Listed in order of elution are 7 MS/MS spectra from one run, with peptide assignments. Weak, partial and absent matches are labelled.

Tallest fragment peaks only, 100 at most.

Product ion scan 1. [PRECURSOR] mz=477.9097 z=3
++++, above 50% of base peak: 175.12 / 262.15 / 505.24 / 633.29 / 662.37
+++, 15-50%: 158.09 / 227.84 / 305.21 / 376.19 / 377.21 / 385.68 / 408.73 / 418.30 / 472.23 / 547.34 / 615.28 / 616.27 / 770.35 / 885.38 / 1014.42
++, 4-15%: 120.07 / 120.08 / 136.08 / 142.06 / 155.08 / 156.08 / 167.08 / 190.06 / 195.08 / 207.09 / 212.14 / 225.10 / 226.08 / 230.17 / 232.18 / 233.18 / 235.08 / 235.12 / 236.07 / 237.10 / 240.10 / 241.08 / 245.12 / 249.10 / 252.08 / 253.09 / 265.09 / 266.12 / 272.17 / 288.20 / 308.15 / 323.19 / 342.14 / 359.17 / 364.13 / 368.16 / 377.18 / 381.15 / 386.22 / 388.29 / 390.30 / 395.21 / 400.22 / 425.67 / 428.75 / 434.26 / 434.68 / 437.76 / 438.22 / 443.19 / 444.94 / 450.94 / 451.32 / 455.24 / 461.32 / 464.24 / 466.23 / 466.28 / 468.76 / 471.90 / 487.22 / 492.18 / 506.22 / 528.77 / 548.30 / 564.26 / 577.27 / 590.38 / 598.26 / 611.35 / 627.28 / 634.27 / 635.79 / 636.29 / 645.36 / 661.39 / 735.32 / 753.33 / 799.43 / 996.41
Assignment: [TMTpro]-LEN[Deamidated]HQENSR, 99%
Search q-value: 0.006
Peaks accounted for:
mz,ion
158.09,y1-NH3+
175.12,y1+
225.10,int(N[Deamidated]H-CO)
245.12,y2-NH3+
253.09,int(N[Deamidated]H)
262.15,y2+
266.12,int(HQ)
305.21,intact tag
308.15,y5-H2O++
359.17,y3-NH3+
376.19,y3+
381.15,int(N[Deamidated]HQ)
385.68,y6++
390.30,a1+
400.22,b4++
418.30,b1+
434.68,y7-NH3++
443.19,y7++
455.24,b5-H2O++
464.24,b5++
471.90,parent-H2O+++
472.23,parent-NH3+++
487.22,y4-H2O+
505.24,y4+
528.77,b6++
547.34,b2+
577.27,b7-NH3++
615.28,y5-H2O+
616.27,y5-NH3+
633.29,y5+
662.37,b3+
753.33,y6-NH3+
770.35,y6+
799.43,b4+
885.38,y7+
996.41,y8-H2O+
1014.42,y8+

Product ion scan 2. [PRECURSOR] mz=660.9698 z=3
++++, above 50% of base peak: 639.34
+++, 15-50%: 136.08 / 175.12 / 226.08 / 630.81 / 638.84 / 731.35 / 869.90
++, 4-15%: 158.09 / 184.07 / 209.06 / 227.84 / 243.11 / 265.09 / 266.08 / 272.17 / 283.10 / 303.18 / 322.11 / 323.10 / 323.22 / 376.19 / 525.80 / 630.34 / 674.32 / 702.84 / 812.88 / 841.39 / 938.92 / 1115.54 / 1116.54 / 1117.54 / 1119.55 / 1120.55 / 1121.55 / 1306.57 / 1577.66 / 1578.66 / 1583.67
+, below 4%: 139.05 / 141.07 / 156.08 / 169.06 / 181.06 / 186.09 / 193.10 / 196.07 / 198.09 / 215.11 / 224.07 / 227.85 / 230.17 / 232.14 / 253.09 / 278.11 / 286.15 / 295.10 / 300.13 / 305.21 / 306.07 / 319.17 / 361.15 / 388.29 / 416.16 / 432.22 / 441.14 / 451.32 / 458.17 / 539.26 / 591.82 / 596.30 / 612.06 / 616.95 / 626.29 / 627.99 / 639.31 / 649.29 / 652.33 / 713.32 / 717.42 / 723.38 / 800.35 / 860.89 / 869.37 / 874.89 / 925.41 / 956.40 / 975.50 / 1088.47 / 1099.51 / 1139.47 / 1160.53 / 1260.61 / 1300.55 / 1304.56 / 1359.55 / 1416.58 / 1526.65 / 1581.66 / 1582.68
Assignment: [TMTpro]-NQGGYGGSSS[Dehydrated]SSSYGSGR, 20%; or [TMTpro]-NQGGYGGSS[Dehydrated]SSSSYGSGR, 10%; or [TMTpro]-NQGGYGGS[Dehydrated]SSSSSYGSGR, 5%
These differ only in where the modification sits.
Peaks accounted for (first sequence):
mz,ion
136.08,Y immonium
158.09,y1-NH3+
175.12,y1+
215.11,y2-NH3+
232.14,y2+
305.21,intact tag
319.17,y3+
376.19,y4+
539.26,y5+
626.29,y6+
713.32,y7+
800.35,y8+
869.37,y9+
956.40,y10+
1139.47,y13-H2O+
1359.55,y15-H2O+
1416.58,y16-H2O+

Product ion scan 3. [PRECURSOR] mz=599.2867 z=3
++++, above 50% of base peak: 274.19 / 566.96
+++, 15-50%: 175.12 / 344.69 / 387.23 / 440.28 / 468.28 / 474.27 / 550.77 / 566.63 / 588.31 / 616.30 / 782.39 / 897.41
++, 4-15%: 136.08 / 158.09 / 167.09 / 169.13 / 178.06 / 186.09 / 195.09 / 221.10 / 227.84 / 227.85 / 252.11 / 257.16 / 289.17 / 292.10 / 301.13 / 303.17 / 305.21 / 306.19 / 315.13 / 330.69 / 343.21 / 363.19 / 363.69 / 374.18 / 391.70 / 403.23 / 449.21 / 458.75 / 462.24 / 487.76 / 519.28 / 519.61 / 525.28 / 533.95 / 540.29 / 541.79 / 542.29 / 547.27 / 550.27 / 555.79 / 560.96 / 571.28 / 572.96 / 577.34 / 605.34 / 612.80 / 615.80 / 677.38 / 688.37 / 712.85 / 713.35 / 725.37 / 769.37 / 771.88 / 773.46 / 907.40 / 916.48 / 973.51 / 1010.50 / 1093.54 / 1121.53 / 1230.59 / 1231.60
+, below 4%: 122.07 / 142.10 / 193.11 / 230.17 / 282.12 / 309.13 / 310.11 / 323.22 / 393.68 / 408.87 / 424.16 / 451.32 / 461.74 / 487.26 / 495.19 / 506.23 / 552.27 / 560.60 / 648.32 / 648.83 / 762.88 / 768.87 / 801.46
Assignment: [TMTpro]-YHT[Phospho]IN[Deamidated]GHNAEVR, 90%
Peaks accounted for:
mz,ion
136.08,Y immonium
158.09,y1-NH3+
167.09,int(GH-CO)
175.12,y1+
186.09,int(NA)
195.09,int(GH)
252.11,int(HN)
257.16,y2-NH3+
274.19,y2+
303.17,b2++
305.21,intact tag
309.13,int(GHN)
310.11,int(N[Deamidated]GH)
315.13,int(NAE)
344.69,b3-H3PO4++
363.19,y6++
391.70,y7++
393.68,b3++
403.23,y3+
424.16,int(N[Deamidated]GHN)
440.28,a1+
449.21,y8++
458.75,b5-H3PO4++
468.28,b1+
474.27,y4+
487.26,b6-H3PO4++
547.27,y10-H3PO4++
555.79,b7-H3PO4++
566.63,parent-H3PO4+++
571.28,y5-NH3+
577.34,a2+
588.31,y5+
605.34,b2+
612.80,b8-H3PO4++
615.80,y11-H3PO4++
616.30,y11-H3PO4++ iso1
648.32,b9-H3PO4++
648.83,b9-H3PO4++ iso1
688.37,b3-H3PO4+
712.85,b10-H3PO4++
713.35,b10-H3PO4++ iso1
725.37,y6+
782.39,y7+
801.46,b4-H3PO4+
897.41,y8+
916.48,b5-H3PO4+
973.51,b6-H3PO4+
1010.50,y9+
1093.54,y10-H3PO4+
1230.59,y11-H3PO4+

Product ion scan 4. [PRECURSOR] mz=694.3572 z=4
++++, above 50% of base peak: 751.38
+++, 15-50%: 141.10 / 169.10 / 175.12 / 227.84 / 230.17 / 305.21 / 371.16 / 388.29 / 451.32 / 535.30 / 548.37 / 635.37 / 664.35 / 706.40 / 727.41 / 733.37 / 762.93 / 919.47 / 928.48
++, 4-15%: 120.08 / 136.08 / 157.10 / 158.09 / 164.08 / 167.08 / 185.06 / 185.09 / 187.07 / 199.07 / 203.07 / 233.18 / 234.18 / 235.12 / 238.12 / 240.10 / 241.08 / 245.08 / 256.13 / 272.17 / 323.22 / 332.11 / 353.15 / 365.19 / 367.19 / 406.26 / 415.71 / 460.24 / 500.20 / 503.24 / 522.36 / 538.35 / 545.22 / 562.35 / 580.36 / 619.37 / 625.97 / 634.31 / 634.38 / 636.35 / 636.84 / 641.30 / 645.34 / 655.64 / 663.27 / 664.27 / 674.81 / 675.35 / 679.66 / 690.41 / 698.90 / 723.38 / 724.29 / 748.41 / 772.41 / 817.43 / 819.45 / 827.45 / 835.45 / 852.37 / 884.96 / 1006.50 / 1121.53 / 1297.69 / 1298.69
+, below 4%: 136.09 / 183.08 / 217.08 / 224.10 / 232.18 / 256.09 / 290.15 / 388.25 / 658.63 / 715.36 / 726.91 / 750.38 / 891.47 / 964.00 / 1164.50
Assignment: [TMTpro]-TEESPASDEAGEK[TMTpro]EAK[TMTpro]S[Dehydrated]D, 85%; or [TMTpro]-TEESPASDEAGEK[TMTpro]EAK[TMTpro]SD[Dehydrated], 5%
These differ only in where the modification sits.
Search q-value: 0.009
Peaks accounted for (first sequence):
mz,ion
141.10,int(PA-CO)
157.10,int(SP-CO)
167.08,int(SP-H2O)
169.10,int(PA)
185.06,y2-H2O+
185.09,int(SP)
187.07,int(GE)
199.07,int(ES-H2O)
203.07,y2+
217.08,int(ES)
238.12,int(SPA-H2O)
245.08,int(DE)
256.13,int(SPA)
305.21,intact tag
332.11,int(SDE)
371.16,int(PASD)
406.26,b1+
500.20,int(PASDE)
535.30,b2+
562.35,int(EK[TMTpro])
619.37,int(GEK[TMTpro])
634.38,y6++
635.37,y3+
636.35,a3+
664.35,b3+
675.35,y14+++
690.41,int(AGEK[TMTpro])
698.90,y7++
706.40,y4+
723.38,a4+
727.41,y8++
733.37,b4-H2O+
748.41,int(GEK[TMTpro]E)
751.38,b4+
762.93,y9++
817.43,y5-H2O+
827.45,y10++
835.45,y5+
884.96,y11++
891.47,a6+
919.47,b6+
928.48,y12++
964.00,y13++
1006.50,b7+
1121.53,b8+

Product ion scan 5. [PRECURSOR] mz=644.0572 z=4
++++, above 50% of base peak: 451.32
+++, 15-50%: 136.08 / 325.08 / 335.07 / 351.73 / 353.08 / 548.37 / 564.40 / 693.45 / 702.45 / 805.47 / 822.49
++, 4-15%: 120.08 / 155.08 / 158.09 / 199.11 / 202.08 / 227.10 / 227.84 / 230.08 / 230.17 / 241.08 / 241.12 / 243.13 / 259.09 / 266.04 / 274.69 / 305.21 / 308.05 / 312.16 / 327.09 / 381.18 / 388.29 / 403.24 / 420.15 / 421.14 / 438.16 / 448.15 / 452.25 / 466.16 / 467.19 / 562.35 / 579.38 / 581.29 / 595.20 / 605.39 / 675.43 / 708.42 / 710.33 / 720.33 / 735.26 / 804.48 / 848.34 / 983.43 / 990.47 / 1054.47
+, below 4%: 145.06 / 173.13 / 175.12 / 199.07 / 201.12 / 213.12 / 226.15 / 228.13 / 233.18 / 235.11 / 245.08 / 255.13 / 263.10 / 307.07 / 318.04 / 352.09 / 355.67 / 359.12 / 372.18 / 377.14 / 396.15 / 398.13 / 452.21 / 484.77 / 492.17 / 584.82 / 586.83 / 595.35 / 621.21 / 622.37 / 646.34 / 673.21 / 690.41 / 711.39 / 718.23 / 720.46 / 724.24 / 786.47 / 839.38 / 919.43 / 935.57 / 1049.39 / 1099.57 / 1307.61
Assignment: [TMTpro]-M[Oxidation]EEESGAPGVPS[Phospho]GN[Deamidated]GAPGPK[TMTpro], 90%
Peaks accounted for:
mz,ion
230.08,int(GN[Deamidated]G)
274.69,y2++
305.21,intact tag
351.73,y4++
451.32,y1+
452.25,b1+
548.37,y2+
581.29,b2+
584.82,y10-H3PO4++
605.39,y3+
646.34,b3-CH4SO+
702.45,y4+
710.33,b3+
711.39,y13-H3PO4++
839.38,b4+
919.43,b6-CH4SO+
983.43,b6+
990.47,b7-CH4SO+
1054.47,b7+
1307.61,b10+

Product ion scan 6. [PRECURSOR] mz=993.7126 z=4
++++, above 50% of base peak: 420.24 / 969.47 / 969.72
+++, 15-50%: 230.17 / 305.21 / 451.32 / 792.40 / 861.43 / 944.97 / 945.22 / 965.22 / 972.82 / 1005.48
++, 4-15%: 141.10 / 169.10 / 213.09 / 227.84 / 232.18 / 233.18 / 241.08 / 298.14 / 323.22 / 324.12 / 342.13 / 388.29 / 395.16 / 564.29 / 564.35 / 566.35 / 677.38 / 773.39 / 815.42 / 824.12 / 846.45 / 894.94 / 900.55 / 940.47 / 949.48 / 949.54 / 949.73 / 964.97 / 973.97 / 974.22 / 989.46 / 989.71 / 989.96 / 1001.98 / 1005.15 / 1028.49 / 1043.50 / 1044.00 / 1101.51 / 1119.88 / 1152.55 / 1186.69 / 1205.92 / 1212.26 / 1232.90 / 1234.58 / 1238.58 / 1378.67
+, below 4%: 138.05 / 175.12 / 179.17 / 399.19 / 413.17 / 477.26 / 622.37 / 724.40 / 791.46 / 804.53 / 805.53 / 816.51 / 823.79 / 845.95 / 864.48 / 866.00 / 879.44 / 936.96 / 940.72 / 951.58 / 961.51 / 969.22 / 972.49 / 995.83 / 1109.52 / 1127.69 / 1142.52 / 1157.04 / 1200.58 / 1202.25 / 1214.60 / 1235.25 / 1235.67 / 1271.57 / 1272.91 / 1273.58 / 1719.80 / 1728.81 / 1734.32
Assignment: [TMTpro]-N[Deamidated]GSLDS[Phospho]PGK[TMTpro]QDT[Phospho]EEDEEEDEK[TMTpro]DK[TMTpro], 60%
Peaks accounted for:
mz,ion
305.21,intact tag
420.24,b1+
451.32,y1+
477.26,b2+
564.29,b3+
564.35,y4++
566.35,y2+
677.38,b4+
724.40,b9-H3PO4++
773.39,b9++
792.40,b5+
815.42,y8++
845.95,b11-H3PO4++
846.45,b11-H3PO4++ iso1
861.43,b6-H3PO4+
894.94,b11++
969.22,parent-H3PO4++++
989.46,parent-NH3++++
989.71,parent-NH3++++ iso1
989.96,parent-NH3++++ iso2
1001.98,y11++
1005.15,y17+++
1005.48,y17+++ iso1
1043.50,y12-H3PO4++
1044.00,y12-H3PO4++ iso1
1127.69,y4+

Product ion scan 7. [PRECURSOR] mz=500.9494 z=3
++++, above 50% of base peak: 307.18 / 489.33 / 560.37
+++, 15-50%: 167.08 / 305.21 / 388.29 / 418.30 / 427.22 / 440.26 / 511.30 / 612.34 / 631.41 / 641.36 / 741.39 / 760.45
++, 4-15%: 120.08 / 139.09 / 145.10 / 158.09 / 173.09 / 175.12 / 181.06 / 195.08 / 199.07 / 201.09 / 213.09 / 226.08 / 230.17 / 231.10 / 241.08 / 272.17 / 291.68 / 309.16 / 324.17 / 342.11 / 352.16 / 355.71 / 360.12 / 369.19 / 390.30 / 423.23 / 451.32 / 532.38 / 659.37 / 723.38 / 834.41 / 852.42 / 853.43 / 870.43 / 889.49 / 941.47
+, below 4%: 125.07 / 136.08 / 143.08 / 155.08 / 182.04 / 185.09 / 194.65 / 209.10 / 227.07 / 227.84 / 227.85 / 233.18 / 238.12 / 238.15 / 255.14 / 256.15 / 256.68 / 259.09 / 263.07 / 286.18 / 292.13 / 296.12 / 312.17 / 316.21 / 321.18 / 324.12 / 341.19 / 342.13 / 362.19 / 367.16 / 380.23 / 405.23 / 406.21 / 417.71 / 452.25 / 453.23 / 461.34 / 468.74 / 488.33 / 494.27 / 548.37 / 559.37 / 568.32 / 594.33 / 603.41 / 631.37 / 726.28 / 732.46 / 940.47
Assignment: [TMTpro]-LAAAEETAVS[Dehydrated]PR, 90%
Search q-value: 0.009
Peaks accounted for:
mz,ion
139.09,int(S[Dehydrated]P-CO)
143.08,int(AA)
145.10,int(TA-CO)
155.08,int(TA-H2O)
158.09,y1-NH3+
167.08,int(S[Dehydrated]P)
173.09,int(TA)
175.12,y1+
201.09,int(AE)
213.09,int(ET-H2O)
231.10,int(ET)
241.08,int(EE-H2O)
255.14,y2-NH3+
256.15,y5++
259.09,int(EE)
272.17,y2+
305.21,intact tag
324.17,y3-NH3+
341.19,y3+
362.19,y7-H2O++
390.30,a1+
418.30,b1+
423.23,y4-NH3+
440.26,y4+
461.34,a2+
489.33,b2+
494.27,y5-NH3+
511.30,y5+
532.38,a3+
560.37,b3+
594.33,y6-H2O+
603.41,a4+
612.34,y6+
631.41,b4+
723.38,y7-H2O+
732.46,a5+
741.39,y7+
760.45,b5+
852.42,y8-H2O+
870.43,y8+
889.49,b6+
941.47,y9+

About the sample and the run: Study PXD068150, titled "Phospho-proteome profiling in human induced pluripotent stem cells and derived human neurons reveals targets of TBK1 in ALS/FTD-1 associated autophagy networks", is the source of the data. Organism of origin: Homo sapiens. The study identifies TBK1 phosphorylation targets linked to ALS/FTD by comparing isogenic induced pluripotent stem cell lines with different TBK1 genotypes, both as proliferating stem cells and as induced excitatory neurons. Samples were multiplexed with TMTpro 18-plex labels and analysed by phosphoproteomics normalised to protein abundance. Cell pellets lysed in guanidine HCl, reduced, alkylated, LysC/trypsin digested, TMTpro 18-plex labelled and pooled; TiO2 phosphopeptide enrichment with flow-through kept; high-pH reversed-phase fractionation; Orbitrap LC-MS/MS with HCD MS2. The sample: method: TMTpro 18-plex, Orbitrap HCD MS2. Protease used: trypsin. Frag. method: HCD.